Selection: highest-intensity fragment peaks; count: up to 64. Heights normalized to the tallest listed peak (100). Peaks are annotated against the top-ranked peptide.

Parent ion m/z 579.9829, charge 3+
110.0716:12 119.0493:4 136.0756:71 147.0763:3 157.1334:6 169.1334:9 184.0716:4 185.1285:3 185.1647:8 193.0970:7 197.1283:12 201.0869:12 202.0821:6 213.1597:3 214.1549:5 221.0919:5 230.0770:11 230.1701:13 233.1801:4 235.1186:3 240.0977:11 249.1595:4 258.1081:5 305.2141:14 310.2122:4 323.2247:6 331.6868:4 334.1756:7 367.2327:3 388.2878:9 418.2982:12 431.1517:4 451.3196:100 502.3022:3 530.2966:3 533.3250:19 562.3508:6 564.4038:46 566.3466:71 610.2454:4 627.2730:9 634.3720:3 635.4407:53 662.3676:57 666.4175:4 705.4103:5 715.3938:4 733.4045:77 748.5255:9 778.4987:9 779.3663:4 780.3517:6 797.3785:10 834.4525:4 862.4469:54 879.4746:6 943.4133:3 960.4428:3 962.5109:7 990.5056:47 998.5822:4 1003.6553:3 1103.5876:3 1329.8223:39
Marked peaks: 451.3196 = y_1, 566.3466 = y_2, 778.4987 = y_4, 998.5822 = y_6, 230.0770 = b_2, 431.1517 = b_5, 627.2730 = b_7, 797.3785 = b_9, 960.4428 = b_10, 610.2454 = b_7-NH3, 779.3663 = b_9-H2O, 780.3517 = b_9-NH3, 943.4133 = b_10-NH3, 202.0821 = a_2, 310.2122 = int. PVI, 334.1756 = int. IGY, 367.2327 = int. PVIG, 530.2966 = int. PVIGY, 136.0756 = immonium Y, 305.2141 = intact tag
Likeliest peptide: NDGGSPVIGYLVDK(tmtpro)
Reliability: near certain, 99%
Calculated monoisotopic mass: 1736.9270 Da | Mass error: -0.0 ppm | Intensity explained: 36% | Backbone bonds with an ion: 8 of 13 | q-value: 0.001 | Observed mass: 1736.927 Da | Stretches of unproven order: N1-D2, G3-S5, P6-V7, L11-V12

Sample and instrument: The sample under study is from Python bivittatus. Sample conditions: material: heart ventricle tissue; mixed: pooled feeding timepoints (TMT multiplex). The digesting enzyme was trypsin. Spectrometer: Q Exactive HF-X. Fragment peaks have been charge-reduced to 1+ wherever their charge could be determined.